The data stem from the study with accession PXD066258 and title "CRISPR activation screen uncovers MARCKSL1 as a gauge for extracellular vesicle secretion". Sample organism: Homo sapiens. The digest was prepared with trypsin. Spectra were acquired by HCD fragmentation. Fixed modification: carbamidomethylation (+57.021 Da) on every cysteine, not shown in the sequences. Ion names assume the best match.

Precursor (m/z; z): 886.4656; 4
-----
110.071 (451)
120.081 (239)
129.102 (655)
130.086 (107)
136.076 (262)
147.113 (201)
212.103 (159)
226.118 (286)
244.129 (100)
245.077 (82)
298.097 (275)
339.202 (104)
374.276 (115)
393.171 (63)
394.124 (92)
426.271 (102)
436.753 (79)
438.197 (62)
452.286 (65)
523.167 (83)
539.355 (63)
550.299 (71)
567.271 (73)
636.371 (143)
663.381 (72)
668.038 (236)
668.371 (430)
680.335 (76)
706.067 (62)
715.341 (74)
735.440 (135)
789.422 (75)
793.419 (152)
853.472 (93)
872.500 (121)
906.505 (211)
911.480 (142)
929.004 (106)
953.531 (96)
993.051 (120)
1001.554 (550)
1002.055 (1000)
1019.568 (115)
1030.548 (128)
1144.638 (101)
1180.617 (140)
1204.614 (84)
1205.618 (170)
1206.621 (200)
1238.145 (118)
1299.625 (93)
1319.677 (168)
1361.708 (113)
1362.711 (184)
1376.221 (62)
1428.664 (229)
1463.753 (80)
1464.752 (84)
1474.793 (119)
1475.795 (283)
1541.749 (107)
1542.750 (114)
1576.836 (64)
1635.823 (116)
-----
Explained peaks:
- y17^2+ 13C, 1002.055
- y1-H2O, 129.102
- y17^2+, 1001.554
- H immonium, 110.071
- y17^3+ 13C, 668.371
- b2-H2O, 226.118
- Y immonium, 136.076
- F immonium, 120.081
- y17^3+, 668.038
- b12, 1428.664
- b8, 906.505
- y1, 147.113
- int. PN, 212.103
- b7, 793.419
- y5, 636.371
- y6, 735.440
- y7, 872.500
- y8, 1019.568
- y3, 374.276
- b13 13C, 1542.750
- y1-NH3, 130.086
- b13, 1541.749
- int. PQL, 339.202
- int. PSLK, 426.271
- b2, 244.129
- b11, 1299.625
- int. YDD, 394.124
- y12 13C, 1464.752
- int. YDDE, 523.167
- int. DE, 245.077
- y12, 1463.753
- y7^2+, 436.753
- b6, 680.335
- int. PNPQLI, 663.381
- int. PNPQL, 550.299
- int. PQLI, 452.286
- y13, 1576.836
- int. PSLKI, 539.355
- b4-NH3, 438.197
Top hit: DKPNPQLIYDDEIPSLKIEDTVFHVFDKVK
Confidence: very strong, 99%
PTMs: none | Molecular formula: C163H252N38O50 | Precursor mass error: -0.3 ppm | Explained intensity: 70% | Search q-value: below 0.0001 | Source protein: Exosome complex exonuclease RRP44 (DIS3, Q9Y2L1) | Position in protein: 879-908 | Organism: Homo sapiens | Observed mass: 3541.833 Da | Residues the ladder does not order: D1-K2, P3-Q6, Y9-D11, P14-K17, E19-V22, F26-D27, K28-V29